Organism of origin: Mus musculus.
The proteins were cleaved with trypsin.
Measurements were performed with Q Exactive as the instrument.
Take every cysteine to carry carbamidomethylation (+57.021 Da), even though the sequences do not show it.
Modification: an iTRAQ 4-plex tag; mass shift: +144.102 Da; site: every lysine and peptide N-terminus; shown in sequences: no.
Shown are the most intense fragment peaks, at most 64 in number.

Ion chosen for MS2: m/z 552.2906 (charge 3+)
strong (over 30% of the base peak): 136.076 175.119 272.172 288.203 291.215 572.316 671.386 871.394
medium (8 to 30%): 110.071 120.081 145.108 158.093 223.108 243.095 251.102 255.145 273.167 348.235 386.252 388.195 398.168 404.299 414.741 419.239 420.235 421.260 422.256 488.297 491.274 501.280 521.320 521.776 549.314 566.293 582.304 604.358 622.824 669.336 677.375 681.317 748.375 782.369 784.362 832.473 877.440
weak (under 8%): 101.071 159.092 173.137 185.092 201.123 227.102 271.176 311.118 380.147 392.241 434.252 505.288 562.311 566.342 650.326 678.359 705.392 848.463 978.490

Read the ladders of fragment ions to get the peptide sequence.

Converting the precursor at m/z 552.2906 (3+) to neutral mass gives 1653.850 Da.

From a start of water plus a proton (19.018), the y ions read from the C-terminal end:
y1 175.119: +156.101 = R
y2 272.172: +97.053 = P
y3 419.239: +147.067 = F
y4 582.304: +163.065 = Y
y5 669.336: +87.032 = S
y6 784.362: +115.026 = D
y7 871.394: +87.032 = S
From the last y ion to the whole peptide (MH+): 783.46 = an unread stretch

Reading the b ions from the N-terminus, with a proton (1.007) as the start:
b1 273.167: +272.160 = Q with the terminal +144.10
b2 388.195: +115.028 = D
b3 501.280: +113.085 = L/I
b4 572.316: +71.036 = A
b5 671.386: +99.070 = V

From b 671.386, y 871.394 and the neutral mass: 113.08 = L/I

So the match is QDIAVISDSYFPR, and its mass works out to 1653.848 Da. These steps cannot tell L from I.

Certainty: 99%
Peak identities: 101.071 [imm Q] | 120.081 [imm F] | 136.076 [imm Y] | 145.108 [cleaved tag] | 158.093 [y1-17] | 175.119 [y1] | 201.123 [internal IS] | 223.108 [internal SY-28] | 251.102 [internal SY] | 255.145 [y2-17] | 272.172 [y2] | 273.167 [b1] | 388.195 [b2] | 398.168 [internal SYF] | 419.239 [y3] | 501.280 [b3] | 572.316 [b4] | 582.304 [y4] | 669.336 [y5] | 671.386 [b5] | 784.362 [y6] | 871.394 [y7]